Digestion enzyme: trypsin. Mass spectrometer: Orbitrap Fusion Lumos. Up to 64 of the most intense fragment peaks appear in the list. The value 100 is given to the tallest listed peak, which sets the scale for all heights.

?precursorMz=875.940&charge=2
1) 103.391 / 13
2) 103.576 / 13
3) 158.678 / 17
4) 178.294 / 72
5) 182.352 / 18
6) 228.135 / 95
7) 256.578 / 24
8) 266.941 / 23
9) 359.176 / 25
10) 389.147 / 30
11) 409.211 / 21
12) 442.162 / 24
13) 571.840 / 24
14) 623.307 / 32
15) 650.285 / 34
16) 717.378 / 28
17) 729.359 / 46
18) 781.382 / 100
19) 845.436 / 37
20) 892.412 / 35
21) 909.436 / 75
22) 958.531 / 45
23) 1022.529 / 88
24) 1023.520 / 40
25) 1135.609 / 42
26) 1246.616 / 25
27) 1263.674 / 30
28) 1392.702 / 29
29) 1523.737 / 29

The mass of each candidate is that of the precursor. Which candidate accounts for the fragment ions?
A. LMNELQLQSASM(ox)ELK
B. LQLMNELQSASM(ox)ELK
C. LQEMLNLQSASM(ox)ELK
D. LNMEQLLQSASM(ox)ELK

D.

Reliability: 0.99
What each peak is: 623.307 (y5), 781.382 (y7), 909.436 (y8), 1022.529 (y9), 1135.609 (y10), 1263.674 (y11), 1392.702 (y12), 1523.737 (y13), 228.135 (b2), 359.176 (b3), 729.359 (b6), 717.378 (y7-CH4SO), 845.436 (y8-CH4SO), 892.412 (y8-NH3), 1246.616 (y11-NH3), 389.147 (int MEQ)